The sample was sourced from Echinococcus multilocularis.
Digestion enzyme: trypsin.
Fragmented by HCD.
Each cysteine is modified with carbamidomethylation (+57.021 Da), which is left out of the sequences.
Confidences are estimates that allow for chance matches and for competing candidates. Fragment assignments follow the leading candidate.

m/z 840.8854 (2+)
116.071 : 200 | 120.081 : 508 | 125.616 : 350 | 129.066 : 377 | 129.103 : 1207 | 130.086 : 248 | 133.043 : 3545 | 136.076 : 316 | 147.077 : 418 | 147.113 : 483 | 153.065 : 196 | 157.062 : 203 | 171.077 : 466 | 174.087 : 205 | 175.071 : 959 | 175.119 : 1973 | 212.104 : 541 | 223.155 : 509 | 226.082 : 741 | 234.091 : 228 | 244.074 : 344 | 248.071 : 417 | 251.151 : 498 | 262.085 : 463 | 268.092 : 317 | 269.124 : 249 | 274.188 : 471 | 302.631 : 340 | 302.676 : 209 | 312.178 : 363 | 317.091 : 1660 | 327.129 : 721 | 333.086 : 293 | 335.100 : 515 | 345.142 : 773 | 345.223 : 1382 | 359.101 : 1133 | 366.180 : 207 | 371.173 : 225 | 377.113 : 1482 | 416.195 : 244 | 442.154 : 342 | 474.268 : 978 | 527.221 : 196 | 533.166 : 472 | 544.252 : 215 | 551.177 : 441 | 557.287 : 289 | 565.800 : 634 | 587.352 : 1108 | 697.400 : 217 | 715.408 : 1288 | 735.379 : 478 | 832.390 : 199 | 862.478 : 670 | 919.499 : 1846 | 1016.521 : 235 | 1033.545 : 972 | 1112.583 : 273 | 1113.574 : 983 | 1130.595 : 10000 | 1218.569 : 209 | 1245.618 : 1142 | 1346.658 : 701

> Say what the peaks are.
y1	175.119
y2	274.188
y3	345.223
y4	474.268
y5	587.352
y6	715.408
y7	862.478
y8	919.499
y9	1033.545
y10	1130.595
y10++	565.800
y11	1245.618
y12	1346.658
b2	175.071
b3	335.100
b5	551.177
y6-H2O	697.400
y9-NH3	1016.521
y10-H2O	1112.583
y10-NH3	1113.574
y10-NH3++	557.287
b2-H2O	157.062
b3-H2O	317.091
b5-H2O	533.166
a2	147.077
internal PN	212.104
internal CT-CO	234.091
internal CT-H2O	244.074
internal SC	248.071
internal CT	262.085
internal PNG	269.124
internal DPN	327.129
internal CTD-H2O	359.101
internal CTD	377.113
internal PNGF	416.195
internal PNGFQ	544.252
Imm-F	120.081
Imm-C(cam)	133.043

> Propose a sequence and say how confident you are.
SSCTDPNGFQLEAVR
Match probability: 99%